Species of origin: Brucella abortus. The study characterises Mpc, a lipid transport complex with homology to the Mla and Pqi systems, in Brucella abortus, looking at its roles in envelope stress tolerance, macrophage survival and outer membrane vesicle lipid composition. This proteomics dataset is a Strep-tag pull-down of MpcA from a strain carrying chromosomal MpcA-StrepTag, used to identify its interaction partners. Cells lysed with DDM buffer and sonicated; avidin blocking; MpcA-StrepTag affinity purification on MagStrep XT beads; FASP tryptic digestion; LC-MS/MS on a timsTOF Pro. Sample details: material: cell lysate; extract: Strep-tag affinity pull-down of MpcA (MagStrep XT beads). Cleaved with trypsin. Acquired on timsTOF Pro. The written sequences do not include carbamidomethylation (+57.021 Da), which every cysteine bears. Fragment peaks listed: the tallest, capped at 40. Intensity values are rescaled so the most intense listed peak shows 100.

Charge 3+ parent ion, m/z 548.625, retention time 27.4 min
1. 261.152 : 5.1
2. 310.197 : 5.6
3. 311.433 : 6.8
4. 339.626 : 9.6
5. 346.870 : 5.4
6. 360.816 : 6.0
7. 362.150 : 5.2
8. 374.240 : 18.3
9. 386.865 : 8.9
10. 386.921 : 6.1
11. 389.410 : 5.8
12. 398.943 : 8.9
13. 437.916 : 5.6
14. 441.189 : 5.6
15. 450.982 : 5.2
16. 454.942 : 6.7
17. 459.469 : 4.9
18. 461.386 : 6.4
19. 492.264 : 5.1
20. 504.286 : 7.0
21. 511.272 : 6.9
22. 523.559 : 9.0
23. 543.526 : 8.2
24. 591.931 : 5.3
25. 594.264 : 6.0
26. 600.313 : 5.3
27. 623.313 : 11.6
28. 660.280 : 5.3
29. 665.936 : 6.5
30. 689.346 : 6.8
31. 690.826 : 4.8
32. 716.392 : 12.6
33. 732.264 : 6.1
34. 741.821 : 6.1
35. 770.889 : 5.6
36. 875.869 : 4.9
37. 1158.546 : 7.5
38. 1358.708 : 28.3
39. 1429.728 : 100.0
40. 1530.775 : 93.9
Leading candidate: LTALGRDEVADELNK, probability 99%
PTMs: none
Calculated mass: 1642.8526 Da
Explained intensity: 49%
Species: Brucella abortus
Stretches of unproven order: A3-L4, G5-V9, A10-E12, N14-K15
Matched peaks:
  261.15 y2
  374.24 y3
  689.35 y6
  623.31 y11^2
  1429.73 y13
  1530.78 y14